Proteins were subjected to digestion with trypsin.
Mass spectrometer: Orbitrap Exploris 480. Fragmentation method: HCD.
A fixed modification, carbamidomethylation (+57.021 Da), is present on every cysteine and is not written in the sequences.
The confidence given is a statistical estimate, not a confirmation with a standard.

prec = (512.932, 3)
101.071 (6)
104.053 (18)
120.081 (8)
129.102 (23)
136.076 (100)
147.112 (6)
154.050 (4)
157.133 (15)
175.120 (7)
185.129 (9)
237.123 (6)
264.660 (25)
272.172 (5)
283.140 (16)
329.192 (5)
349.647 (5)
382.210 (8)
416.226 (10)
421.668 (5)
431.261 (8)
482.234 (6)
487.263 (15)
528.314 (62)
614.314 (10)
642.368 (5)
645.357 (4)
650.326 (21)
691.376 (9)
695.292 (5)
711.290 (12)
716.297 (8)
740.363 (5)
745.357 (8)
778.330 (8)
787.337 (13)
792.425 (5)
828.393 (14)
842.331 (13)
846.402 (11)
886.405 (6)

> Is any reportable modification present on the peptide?
No.

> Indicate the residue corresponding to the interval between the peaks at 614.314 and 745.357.
The gap comes to 131.043. The residue that fits is methionine (M), residue mass 131.040.

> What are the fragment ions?
147.112 = y1, 431.261 = y4, 528.314 = y5, 264.660 = y5++, 691.376 = y6, 792.425 = y7, 614.314 = b5, 745.357 = b6, 846.402 = b7, 129.102 = y1-H2O, 828.393 = b7-H2O, 283.140 = int PGQ, 382.210 = int PGQV, 101.071 = Q immonium, 104.053 = M immonium, 136.076 = Y immonium

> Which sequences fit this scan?
#1 KIQDEMTYPGQVK | strong
Another precursor seems to contribute: HFDGTTGAVYASPGR (3+, m/z 512.58): 175.120 = y1, 329.192 = y3, 416.226 = y4, 487.263 = y5, 650.326 = y6, 716.297 = b7, 787.337 = b8, 886.405 = b9